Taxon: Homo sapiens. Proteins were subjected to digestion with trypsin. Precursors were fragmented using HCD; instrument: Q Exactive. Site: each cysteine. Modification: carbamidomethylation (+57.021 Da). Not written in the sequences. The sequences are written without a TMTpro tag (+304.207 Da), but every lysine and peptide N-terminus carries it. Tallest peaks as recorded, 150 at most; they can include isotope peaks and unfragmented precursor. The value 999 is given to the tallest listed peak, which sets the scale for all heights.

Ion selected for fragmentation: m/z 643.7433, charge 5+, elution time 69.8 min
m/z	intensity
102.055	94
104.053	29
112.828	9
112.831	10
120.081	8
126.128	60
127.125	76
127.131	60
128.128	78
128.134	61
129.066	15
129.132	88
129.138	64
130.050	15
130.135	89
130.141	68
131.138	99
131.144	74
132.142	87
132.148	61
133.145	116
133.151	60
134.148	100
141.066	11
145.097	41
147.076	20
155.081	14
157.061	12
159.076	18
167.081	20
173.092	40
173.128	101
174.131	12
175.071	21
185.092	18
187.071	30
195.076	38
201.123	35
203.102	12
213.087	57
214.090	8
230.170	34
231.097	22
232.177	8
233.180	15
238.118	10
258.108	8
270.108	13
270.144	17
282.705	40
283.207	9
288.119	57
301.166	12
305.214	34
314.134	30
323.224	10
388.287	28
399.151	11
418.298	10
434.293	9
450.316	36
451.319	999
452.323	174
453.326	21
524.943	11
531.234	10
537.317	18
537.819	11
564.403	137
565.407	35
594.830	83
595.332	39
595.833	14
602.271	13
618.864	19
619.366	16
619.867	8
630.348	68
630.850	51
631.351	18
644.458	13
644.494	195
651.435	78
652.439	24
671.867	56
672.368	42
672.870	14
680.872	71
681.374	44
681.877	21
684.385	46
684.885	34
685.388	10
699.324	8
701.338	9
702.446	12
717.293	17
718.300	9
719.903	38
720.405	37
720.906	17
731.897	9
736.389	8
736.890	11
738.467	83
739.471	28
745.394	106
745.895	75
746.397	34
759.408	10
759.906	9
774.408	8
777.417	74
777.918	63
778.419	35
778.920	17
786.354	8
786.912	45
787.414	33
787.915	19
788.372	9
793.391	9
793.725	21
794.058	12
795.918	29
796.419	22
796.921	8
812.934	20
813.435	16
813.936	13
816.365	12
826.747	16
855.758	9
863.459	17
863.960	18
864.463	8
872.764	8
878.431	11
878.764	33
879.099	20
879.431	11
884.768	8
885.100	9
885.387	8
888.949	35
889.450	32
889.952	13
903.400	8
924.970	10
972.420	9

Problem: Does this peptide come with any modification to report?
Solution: The answer is no.

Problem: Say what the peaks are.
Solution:
y1: 451.319
y2: 564.403
y2^2: 282.705
y3: 651.435
y4: 738.467
y8^2: 618.864
y9^2: 684.385
y10^2: 719.903
y11^2: 777.417
y12^2: 812.934
y13^2: 863.459
b1: 418.298
b6^2: 537.317
b7^2: 594.830
b8^2: 630.348
b9^2: 680.872
b10^2: 745.394
b11^2: 795.918
b13^2: 888.949
b18^3: 793.391
y1-NH3: 434.293
b9-H2O^2: 671.867
b10-H2O^2: 736.389
b11-H2O^2: 786.912
internal-AT-CO: 145.097
internal-SS-CO: 147.076
internal-AT-H2O: 155.081
internal-SS-H2O: 157.061
internal-DA-CO: 159.076
internal-AT: 173.092
internal-SL-CO: 173.128
internal-SS: 175.071
internal-DA: 187.071
internal-SL: 201.123
internal-TE-CO: 203.102
internal-TE-H2O: 213.087
internal-TE: 231.097
internal-ADA: 258.108
internal-DAT-H2O: 270.108
internal-DAT: 288.119
internal-MNRE: 531.234
immonium E: 102.055
immonium M: 104.053
intact tag: 305.214
tag reporter: 126.128
tag reporter: 127.125
tag reporter: 127.131
tag reporter: 128.128
tag reporter: 128.134
tag reporter: 129.132
tag reporter: 129.138
tag reporter: 130.135
tag reporter: 130.141
tag reporter: 131.138
tag reporter: 131.144
tag reporter: 132.142
tag reporter: 132.148
tag reporter: 133.145
tag reporter: 133.151
tag reporter: 134.148
internal-SL-CO isotope: 174.131
internal-TE-H2O isotope: 214.090
y2^2 isotope: 283.207
y1 isotope: 452.323
y1 2nd isotope: 453.326
b6^2 isotope: 537.819
y2 isotope: 565.407
b7^2 isotope: 595.332
b7^2 2nd isotope: 595.833
y8^2 isotope: 619.366
y8^2 2nd isotope: 619.867
b8^2 isotope: 630.850
b8^2 2nd isotope: 631.351
y3 isotope: 652.439
b9-H2O^2 isotope: 672.368
b9-H2O^2 2nd isotope: 672.870
b9^2 isotope: 681.374
b9^2 2nd isotope: 681.877
y9^2 isotope: 684.885
y9^2 2nd isotope: 685.388
y10^2 isotope: 720.405
y10^2 2nd isotope: 720.906
b10-H2O^2 isotope: 736.890
y4 isotope: 739.471
b10^2 isotope: 745.895
b10^2 2nd isotope: 746.397
y11^2 isotope: 777.918
y11^2 2nd isotope: 778.419
y11^2 3rd isotope: 778.920
b11-H2O^2 isotope: 787.414
b11-H2O^2 2nd isotope: 787.915
b18^3 isotope: 793.725
b18^3 2nd isotope: 794.058
b11^2 isotope: 796.419
b11^2 2nd isotope: 796.921
y12^2 isotope: 813.435
y12^2 2nd isotope: 813.936
y13^2 isotope: 863.960
y13^2 2nd isotope: 864.463
b13^2 isotope: 889.450
b13^2 2nd isotope: 889.952

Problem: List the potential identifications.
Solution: LQRELEDATETADAMNREVSSLK - near certain, 99%

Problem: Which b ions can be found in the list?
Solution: b1, b6, b7, b8, b9, b10, b11, b13 and b18.

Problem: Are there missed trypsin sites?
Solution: 2, located after R3 and R17.

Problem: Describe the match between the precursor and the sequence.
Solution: We calculate m/z 643.7432, so the error is +0.1 ppm.

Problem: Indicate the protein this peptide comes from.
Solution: Myosin-9 (MYH9, P35579), residues 1896 to 1918.